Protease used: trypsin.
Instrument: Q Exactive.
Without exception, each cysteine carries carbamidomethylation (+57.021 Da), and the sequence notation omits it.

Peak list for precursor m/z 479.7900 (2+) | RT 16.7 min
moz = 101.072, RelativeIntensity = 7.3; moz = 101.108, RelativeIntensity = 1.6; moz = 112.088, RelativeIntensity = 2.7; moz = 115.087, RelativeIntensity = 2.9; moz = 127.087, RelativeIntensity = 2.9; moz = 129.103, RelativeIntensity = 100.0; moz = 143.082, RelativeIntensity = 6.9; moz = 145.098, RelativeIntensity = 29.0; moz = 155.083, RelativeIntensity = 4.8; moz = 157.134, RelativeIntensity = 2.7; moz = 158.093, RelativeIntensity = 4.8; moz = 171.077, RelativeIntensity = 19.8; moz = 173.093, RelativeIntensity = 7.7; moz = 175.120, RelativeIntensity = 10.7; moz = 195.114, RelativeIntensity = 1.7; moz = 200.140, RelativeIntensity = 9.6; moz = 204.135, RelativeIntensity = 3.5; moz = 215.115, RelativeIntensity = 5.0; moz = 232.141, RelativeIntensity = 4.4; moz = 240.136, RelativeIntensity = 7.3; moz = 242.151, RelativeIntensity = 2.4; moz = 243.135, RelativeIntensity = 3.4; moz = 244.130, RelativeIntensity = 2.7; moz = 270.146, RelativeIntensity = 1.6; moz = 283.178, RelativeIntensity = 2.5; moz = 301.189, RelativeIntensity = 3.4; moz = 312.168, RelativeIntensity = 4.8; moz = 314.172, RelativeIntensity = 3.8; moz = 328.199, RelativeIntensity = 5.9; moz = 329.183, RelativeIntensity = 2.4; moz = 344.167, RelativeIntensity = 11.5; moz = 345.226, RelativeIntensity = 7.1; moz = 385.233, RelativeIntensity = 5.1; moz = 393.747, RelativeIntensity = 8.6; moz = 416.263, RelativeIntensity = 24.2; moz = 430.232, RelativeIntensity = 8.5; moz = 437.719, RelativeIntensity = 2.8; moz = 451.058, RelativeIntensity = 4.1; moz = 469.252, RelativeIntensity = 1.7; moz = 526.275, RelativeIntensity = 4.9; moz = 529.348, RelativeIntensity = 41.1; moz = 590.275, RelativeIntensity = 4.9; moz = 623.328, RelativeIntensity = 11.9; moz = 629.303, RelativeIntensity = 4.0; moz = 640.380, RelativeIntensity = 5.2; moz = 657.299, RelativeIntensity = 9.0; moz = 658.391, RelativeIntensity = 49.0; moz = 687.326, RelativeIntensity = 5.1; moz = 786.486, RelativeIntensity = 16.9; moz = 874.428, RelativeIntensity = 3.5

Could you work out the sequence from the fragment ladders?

The neutral mass is 957.565 Da for the 2+ precursor at m/z 479.7900.

y series read C-terminus first; origin at water plus a proton (19.018):
y1 175.120: +156.102 = R
y2 232.141: +57.021 = G
y3 345.226: +113.085 = L/I
y4 416.263: +71.037 = A
y5 529.348: +113.085 = L/I
y6 658.391: +129.043 = E
y7 786.486: +128.095 = K
Difference between MH+ and the last y ion: 172.09 = possibly A + T (order not shown)

b series from the N-terminal end, starting value H+ (1.007):
b2 173.093: +172.086 = possibly A + T (order not shown)
b3 301.189: +128.096 = K
b4 430.232: +129.043 = E

Together the steps give (172.086 Da)KELALGR, with each open stretch written as its mass. I and L are not distinguished.

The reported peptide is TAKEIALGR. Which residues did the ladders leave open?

172.086: TA, 172.085 by calculation
Its calculated mass is 957.561 Da, and the precursor gives 957.565.

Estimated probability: 99%
Marked peaks: 175.120 y1, 232.141 y2, 345.226 y3, 416.263 y4, 529.348 y5, 658.391 y6, 786.486 y7, 393.747 y7 2+, 173.093 b2, 301.189 b3, 430.232 b4, 158.093 y1-NH3, 215.115 y2-NH3, 328.199 y3-NH3, 640.380 y6-H2O, 385.233 y7-NH3 2+, 155.083 b2-H2O, 283.178 b3-H2O, 145.098 a2, 200.140 internal-AK, 242.151 internal-ALG, 243.135 internal-EI, 314.172 internal-EIA, 329.183 internal-AKE, 101.108 immonium K, 112.088 immonium R-NH3